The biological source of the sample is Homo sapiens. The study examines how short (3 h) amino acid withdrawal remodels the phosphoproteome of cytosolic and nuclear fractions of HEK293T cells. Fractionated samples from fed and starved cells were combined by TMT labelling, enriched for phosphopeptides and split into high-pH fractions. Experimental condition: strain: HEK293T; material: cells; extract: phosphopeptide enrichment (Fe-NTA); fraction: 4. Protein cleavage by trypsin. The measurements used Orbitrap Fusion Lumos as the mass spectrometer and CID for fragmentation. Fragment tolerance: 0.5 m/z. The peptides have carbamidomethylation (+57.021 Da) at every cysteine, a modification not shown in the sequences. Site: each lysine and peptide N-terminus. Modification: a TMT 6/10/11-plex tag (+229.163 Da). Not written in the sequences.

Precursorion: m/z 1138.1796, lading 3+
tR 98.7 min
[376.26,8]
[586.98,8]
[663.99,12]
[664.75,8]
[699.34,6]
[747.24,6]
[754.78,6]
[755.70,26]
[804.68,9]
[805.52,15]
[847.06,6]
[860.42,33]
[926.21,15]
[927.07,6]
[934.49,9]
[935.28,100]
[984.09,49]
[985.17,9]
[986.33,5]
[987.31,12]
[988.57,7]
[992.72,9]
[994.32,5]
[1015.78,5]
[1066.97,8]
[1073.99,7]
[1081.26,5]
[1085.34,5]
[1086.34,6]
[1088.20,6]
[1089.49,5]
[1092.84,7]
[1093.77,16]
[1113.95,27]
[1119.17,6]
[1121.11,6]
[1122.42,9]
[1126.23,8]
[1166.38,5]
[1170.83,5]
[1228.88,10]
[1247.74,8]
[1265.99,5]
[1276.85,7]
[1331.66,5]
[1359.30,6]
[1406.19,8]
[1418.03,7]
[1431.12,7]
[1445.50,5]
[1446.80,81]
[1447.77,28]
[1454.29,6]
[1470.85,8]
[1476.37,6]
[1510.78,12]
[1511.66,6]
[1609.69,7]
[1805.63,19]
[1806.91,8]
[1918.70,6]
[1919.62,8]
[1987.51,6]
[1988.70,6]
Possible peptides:
  MLESGLPEMNDPYVLS[Phospho]PEDDDDHQK (confident, 99%)
Modifications: phosphorylation on S16 | Elemental formula: C137[13C]8H225N32[15N]2O54PS2 | Monoisotopic mass: 3411.5294 Da | Mass error: -3.6 ppm | Share of listed intensity explained: 53% | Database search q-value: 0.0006 | From protein: Zinc finger protein 384 (ZNF384, Q8TF68) | Species: Homo sapiens | Neutral mass: 3411.517 Da | Order not shown by the fragments: M1-G5, M9-N10, Y13-V14, L15-Q24
Peak identities:
[376.26,8] (y1)
[586.98,8] (none)
[663.99,12] (none)
[664.75,8] (none)
[699.34,6] (none)
[747.24,6] (b5)
[754.78,6] (none)
[755.70,26] (y11-H3PO4^2+)
[804.68,9] (y11^2+ or y12-H3PO4^2+)
[805.52,15] (none)
[847.06,6] (none)
[860.42,33] (b6)
[926.21,15] (none)
[927.07,6] (none)
[934.49,9] (none)
[935.28,100] (y13^2+)
[984.09,49] (y14^2+)
[985.17,9] (none)
[986.33,5] (none)
[987.31,12] (none)
[988.57,7] (none)
[992.72,9] (y15-H3PO4^2+)
[994.32,5] (b16-H3PO4^2+)
[1015.78,5] (none)
[1066.97,8] (none)
[1073.99,7] (none)
[1081.26,5] (none)
[1085.34,5] (none)
[1086.34,6] (b8)
[1088.20,6] (none)
[1089.49,5] (y16-H2O^2+)
[1092.84,7] (none)
[1093.77,16] (none)
[1113.95,27] (none)
[1119.17,6] (none)
[1121.11,6] (none)
[1122.42,9] (none)
[1126.23,8] (none)
[1166.38,5] (none)
[1170.83,5] (none)
[1228.88,10] (y18^2+)
[1247.74,8] (none)
[1265.99,5] (none)
[1276.85,7] (y19^2+)
[1331.66,5] (b10)
[1359.30,6] (none)
[1406.19,8] (b23-H3PO4^2+)
[1418.03,7] (none)
[1431.12,7] (none)
[1445.50,5] (none)
[1446.80,81] (b11)
[1447.77,28] (b11 M+1)
[1454.29,6] (none)
[1470.85,8] (none)
[1476.37,6] (none)
[1510.78,12] (none)
[1511.66,6] (none)
[1609.69,7] (none)
[1805.63,19] (b14)
[1806.91,8] (none)
[1918.70,6] (none)
[1919.62,8] (none)
[1987.51,6] (none)
[1988.70,6] (none)